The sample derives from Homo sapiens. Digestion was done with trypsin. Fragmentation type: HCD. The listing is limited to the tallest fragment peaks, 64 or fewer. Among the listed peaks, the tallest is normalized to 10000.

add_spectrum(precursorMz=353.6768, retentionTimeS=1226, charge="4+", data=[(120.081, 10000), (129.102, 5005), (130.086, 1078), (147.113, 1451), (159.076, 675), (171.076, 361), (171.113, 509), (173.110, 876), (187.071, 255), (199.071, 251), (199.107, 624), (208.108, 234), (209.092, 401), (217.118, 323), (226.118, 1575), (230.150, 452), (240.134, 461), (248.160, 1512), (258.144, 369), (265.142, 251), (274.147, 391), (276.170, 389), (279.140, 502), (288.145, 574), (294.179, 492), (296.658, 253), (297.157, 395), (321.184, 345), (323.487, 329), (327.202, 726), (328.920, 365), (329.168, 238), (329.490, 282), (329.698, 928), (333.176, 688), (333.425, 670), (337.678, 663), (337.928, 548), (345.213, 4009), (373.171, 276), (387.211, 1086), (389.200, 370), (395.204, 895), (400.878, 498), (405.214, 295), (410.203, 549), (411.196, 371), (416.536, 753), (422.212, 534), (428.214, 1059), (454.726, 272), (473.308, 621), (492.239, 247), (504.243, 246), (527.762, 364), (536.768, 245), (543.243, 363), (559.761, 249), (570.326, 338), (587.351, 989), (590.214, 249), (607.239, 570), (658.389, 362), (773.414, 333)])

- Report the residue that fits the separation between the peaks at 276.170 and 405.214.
  gap=129.044; residue=glutamate (E); residue mass=129.043

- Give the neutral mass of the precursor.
  Neutral mass: 1410.678 Da; formula: (m/z − 1.00728) × 4.

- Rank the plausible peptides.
  FKESM(+15.99)DANKPTK [confident, 99%]

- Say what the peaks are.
  147.113: y1; 248.160: y2; 345.213: y3; 173.110: y3^2+; 473.308: y4; 587.351: y5; 294.179: y5^2+; 658.389: y6; 329.698: y6^2+; 773.414: y7; 387.211: y7^2+; 504.243: y9^2+; 422.212: y11^3+; 276.170: b2; 405.214: b3; 129.102: y1-18; 130.086: y1-17; 230.150: y2-18; 327.202: y3-18; 570.326: y5-17; 321.184: y6-17^2+; 559.761: y10-18^2+; 337.678: precursor-64^4+; 159.076: int DA-28; 171.113: int PT-28; 187.071: int DA; 199.107: int PT; 240.134: int KE-18; 258.144: int KE; 120.081: immonium F; 337.928: precursor-64^4+ 13C

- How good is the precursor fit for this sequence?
  The mass error is -2.3 ppm, as the calculated m/z is 353.6776.